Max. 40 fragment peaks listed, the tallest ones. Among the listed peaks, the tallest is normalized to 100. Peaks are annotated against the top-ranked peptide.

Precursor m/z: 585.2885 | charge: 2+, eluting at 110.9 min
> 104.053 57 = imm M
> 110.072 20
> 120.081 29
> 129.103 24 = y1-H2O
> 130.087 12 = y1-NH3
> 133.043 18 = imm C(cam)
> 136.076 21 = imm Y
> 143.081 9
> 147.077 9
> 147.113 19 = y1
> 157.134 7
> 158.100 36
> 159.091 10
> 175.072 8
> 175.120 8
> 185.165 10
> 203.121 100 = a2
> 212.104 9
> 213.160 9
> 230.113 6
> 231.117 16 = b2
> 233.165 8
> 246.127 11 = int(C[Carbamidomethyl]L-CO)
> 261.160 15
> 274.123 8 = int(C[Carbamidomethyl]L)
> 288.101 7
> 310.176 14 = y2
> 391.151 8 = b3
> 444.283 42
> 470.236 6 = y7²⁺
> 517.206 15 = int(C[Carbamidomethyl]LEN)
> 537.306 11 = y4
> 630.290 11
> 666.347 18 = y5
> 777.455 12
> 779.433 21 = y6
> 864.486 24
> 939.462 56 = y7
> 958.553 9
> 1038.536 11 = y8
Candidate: MVC[Carbamidomethyl]LENIYK - high
Mods: carbamidomethylation on C3
Molecular formula: C51H84N12O15S2
Calculated monoisotopic mass: 1168.5621 Da
Bonds covered: 7 of 8
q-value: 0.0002
Organism: Gallus gallus
Precursor neutral mass: 1168.562 Da

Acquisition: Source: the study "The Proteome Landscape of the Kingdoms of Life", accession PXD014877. Experimental condition: organism: Gallus gallus; fraction: high-pH fraction 7. Peptides were produced with trypsin as the protease. For these measurements the instrument was Q Exactive and fragmentation was done by HCD.